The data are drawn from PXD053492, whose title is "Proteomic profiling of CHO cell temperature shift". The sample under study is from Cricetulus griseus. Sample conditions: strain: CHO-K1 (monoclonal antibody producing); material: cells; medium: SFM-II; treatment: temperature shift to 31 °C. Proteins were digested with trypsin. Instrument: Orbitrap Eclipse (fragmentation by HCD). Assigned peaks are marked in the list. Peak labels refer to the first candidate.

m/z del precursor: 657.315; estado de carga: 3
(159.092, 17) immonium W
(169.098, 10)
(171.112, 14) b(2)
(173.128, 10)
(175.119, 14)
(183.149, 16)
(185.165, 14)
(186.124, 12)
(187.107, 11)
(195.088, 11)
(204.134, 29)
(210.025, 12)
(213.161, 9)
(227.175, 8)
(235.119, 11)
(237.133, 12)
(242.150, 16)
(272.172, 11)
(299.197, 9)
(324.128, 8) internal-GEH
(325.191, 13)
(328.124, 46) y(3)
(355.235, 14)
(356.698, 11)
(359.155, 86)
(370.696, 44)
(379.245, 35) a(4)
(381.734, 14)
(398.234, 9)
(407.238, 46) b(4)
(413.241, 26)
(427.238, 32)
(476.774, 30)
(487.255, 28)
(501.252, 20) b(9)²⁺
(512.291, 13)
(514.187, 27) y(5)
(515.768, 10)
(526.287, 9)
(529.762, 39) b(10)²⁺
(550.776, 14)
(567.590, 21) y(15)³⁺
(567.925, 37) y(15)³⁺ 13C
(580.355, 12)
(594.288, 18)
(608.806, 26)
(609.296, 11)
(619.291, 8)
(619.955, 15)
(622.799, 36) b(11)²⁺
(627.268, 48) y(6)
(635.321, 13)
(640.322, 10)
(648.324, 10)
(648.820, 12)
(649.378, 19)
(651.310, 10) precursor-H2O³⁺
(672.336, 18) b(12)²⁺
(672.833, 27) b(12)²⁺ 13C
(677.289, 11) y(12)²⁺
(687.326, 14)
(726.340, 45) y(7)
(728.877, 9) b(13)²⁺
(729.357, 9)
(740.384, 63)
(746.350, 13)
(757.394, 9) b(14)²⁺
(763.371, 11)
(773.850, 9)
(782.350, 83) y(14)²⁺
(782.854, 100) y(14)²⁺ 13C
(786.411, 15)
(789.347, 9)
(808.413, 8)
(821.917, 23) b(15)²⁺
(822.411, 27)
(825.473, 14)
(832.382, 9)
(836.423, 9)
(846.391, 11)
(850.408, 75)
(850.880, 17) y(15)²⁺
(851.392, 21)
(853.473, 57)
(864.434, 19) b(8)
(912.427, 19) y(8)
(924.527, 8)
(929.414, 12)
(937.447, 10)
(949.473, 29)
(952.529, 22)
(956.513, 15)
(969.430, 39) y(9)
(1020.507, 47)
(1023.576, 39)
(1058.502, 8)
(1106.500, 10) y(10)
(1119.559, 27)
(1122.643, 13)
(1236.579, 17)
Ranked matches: {"LGVHPLSC(+57.02)HGWVLGEHGD": "confident, 99%"}
Monoisotopic mass: 1968.9265 Da | Bond coverage: 12 of 17 | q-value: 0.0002 | Peptide ends: one end was not made by the enzyme